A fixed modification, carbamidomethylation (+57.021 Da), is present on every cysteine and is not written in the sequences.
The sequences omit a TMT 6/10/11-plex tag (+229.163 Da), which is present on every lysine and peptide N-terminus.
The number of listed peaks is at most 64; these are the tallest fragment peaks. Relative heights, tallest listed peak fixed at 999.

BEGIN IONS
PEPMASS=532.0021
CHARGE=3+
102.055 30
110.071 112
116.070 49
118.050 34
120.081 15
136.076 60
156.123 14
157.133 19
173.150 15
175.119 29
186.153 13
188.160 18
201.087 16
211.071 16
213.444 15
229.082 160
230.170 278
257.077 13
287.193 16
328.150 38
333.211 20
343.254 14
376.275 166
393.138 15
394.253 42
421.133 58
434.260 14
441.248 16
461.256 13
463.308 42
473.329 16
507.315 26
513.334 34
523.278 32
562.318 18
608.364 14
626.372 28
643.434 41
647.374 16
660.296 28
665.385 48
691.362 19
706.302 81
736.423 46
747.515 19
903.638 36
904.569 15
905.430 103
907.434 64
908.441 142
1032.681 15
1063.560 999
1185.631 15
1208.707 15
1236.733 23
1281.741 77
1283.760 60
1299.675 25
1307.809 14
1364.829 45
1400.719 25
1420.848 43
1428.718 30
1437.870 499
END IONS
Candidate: GFQEGLKK - 0.90
Chemical formula: C65[13C]12H127N14[15N]3O18; Calculated monoisotopic mass: 1592.9859 Da; Bond coverage: 5 of 7; Protein's organism: Homo sapiens
Fragment assignments: 230.170 -> intact tag, 376.275 -> y1, 903.638 -> y4, 102.055 -> immonium E, 691.362 -> b4, 562.318 -> b3, 287.193 -> b1, 120.081 -> immonium F, 1032.681 -> y5, 1307.809 -> y7, 434.260 -> b2

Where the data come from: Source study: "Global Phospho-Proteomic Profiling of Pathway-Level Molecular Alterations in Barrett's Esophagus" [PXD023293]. The sample was prepared from Homo sapiens. Sample conditions: material: esophageal biopsy; multiplexed: Barrett's esophagus, paired adjacent normal and non-Barrett's control biopsies. Digestion was done with trypsin. The instrument was Q Exactive HF-X. These are deconvoluted peaks, so an ion of higher charge, the precursor included, can appear at its 1+ m/z.